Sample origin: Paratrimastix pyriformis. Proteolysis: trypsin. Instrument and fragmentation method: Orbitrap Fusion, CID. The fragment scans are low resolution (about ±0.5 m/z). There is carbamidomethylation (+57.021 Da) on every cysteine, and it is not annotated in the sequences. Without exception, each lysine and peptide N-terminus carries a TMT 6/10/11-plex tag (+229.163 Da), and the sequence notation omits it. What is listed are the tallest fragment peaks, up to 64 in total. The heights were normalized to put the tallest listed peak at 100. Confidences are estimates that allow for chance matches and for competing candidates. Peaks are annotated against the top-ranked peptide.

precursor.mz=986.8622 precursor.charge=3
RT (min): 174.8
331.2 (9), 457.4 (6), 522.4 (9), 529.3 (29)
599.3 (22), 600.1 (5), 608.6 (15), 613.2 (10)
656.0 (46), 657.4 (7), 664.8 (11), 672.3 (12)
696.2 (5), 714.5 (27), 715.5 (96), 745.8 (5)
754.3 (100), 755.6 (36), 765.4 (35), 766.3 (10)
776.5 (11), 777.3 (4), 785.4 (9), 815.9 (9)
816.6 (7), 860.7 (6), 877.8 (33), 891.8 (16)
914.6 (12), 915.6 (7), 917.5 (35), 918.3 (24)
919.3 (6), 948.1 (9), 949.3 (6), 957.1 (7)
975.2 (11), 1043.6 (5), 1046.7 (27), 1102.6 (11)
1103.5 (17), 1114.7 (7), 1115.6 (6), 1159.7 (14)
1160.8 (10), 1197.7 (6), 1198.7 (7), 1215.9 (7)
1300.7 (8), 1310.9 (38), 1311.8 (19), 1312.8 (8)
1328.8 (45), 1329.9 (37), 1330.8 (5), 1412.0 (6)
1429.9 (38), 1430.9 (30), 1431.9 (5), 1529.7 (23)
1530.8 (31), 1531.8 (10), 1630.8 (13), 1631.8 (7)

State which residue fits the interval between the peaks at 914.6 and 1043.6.
For a gap of 129.0, the match is glutamate (E), with residue mass 129.0.

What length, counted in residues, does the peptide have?
Peptide length = 24 residues.

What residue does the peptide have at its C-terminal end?
The residue is arginine (R).

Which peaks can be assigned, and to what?
331.2 y3
529.3 y5
657.4 y6
754.3 y7
917.5 y8
1046.7 y9
1159.7 y10
1529.7 y13
765.4 y13++
1630.8 y14
815.9 y14++
672.3 b4
785.4 b5
914.6 b6
1043.6 b7
522.4 b7++
1114.7 b8
608.6 b9++
1328.8 b10
1429.9 b11
715.5 b11++
957.1 b15++
1103.5 b17++
1197.7 b9-H2O
1310.9 b10-H2O
891.8 b14-H2O++
948.1 b15-H2O++
915.6 b6 13C
918.3 y8 13C
1115.6 b8 13C
1160.8 y10 13C
1311.8 b10-H2O 13C
1329.9 b10 13C
1430.9 b11 13C
1631.8 y14 13C

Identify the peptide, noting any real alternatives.
LSEILEEATLTPSWLEYPQPTGVR (prob. 99%)

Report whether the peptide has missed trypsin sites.
Zero missed sites.

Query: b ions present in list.
b4, b5, b6, b7, b8, b9, b10, b11, b15 and b17.

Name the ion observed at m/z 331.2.
The identity of the m/z 331.2 peak is y3: the last 3 residues (GVR), charge 1+.